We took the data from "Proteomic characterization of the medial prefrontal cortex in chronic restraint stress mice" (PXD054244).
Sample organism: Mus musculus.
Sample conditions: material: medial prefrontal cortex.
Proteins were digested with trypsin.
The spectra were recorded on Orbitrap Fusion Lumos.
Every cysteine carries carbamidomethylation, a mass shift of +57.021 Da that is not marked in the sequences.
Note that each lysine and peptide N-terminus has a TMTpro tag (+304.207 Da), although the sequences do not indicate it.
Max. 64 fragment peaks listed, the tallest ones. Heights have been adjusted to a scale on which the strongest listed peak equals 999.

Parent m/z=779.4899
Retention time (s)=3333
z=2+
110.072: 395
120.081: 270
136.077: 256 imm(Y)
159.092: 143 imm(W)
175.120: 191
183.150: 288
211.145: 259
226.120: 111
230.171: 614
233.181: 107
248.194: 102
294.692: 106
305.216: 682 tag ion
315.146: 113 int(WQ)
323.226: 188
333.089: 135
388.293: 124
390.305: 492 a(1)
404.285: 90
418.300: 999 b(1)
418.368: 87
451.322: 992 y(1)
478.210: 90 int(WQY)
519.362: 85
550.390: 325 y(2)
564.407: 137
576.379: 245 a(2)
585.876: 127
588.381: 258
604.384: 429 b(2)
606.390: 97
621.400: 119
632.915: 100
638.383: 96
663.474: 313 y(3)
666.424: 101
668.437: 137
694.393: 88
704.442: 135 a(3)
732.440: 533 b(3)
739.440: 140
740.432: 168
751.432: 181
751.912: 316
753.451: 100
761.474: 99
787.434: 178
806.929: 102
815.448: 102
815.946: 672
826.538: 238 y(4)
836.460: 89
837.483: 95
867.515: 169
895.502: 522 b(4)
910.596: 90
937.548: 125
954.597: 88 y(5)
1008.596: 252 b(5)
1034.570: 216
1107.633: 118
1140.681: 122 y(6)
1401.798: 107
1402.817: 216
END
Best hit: LWQYLVK
Estimated confidence: 0.99
Lower-ranked matches: none
Precursor mass error: +4.9 ppm
Intensity explained: 48%
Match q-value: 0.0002
Taxon: Mus musculus
Observed mass: 1556.965 Da
Order taken from the database: none